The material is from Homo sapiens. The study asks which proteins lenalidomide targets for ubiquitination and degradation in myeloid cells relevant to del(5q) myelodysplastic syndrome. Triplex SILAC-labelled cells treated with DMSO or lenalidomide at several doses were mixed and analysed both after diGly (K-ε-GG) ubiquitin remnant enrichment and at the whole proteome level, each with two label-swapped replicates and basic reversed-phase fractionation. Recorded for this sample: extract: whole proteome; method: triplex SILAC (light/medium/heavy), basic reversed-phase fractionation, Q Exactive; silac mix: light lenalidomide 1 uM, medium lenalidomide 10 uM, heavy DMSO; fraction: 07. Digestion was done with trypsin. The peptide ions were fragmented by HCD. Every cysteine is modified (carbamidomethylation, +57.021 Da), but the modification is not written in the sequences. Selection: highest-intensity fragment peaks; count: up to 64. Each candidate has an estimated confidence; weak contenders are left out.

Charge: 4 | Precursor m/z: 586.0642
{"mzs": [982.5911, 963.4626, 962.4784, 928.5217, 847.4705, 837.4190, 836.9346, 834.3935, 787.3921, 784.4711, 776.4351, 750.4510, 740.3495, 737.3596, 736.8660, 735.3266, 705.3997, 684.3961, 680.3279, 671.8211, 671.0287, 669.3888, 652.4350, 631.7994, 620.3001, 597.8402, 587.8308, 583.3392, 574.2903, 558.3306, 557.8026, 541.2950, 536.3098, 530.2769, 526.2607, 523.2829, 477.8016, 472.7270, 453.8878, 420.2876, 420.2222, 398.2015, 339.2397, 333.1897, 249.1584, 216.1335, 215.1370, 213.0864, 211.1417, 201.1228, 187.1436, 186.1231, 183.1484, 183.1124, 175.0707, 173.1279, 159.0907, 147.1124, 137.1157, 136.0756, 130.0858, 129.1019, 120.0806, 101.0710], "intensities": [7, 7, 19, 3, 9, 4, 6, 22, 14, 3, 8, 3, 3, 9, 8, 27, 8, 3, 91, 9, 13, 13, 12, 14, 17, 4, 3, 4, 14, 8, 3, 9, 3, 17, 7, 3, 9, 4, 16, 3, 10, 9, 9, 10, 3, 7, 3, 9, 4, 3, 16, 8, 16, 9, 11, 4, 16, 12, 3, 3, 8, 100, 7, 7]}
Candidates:
- DSKPIKVTLPDGKQVDAESWK | high
PTMs: none; Elemental formula: C104H169N27O34; Intensity explained: 81%; Source protein: Threonine--tRNA ligase 1, cytoplasmic (TARS1, P26639); Stretches of unproven order: D1-K3, P4-I5, G12-Q14, A17-E18
Peak annotations:
101.0710,imm(Q)
129.1019,y1-H2O
130.0858,y1-NH3
147.1124,y1
159.0907,imm(W)
173.1279,int(VT-CO)
175.0707,a2
183.1124,int(VT-H2O)
183.1484,int(PI-CO)
186.1231,int(GK)
187.1436,int(TL-CO)
201.1228,int(VT)
211.1417,int(PI)
213.0864,int(PD)
215.1370,int(TL)
216.1335,int(SK)
333.1897,y2
339.2397,int(KPI)
398.2015,int(PDGK)
420.2222,y3
453.8878,y12+++
472.7270,y8-H2O++
523.2829,b5-H2O
526.2607,int(PDGKQ)
536.3098,b15+++
541.2950,b5
574.2903,y10++
597.8402,b11++
620.3001,y5
631.7994,y11++
652.4350,int(PIKVTL)
669.3888,b6
671.0287,y18+++
671.8211,y12-NH3++
680.3279,y12++
735.3266,y6
736.8660,y13++
750.4510,b7-H2O
787.3921,y14++
834.3935,y7
836.9346,y15++
982.5911,b9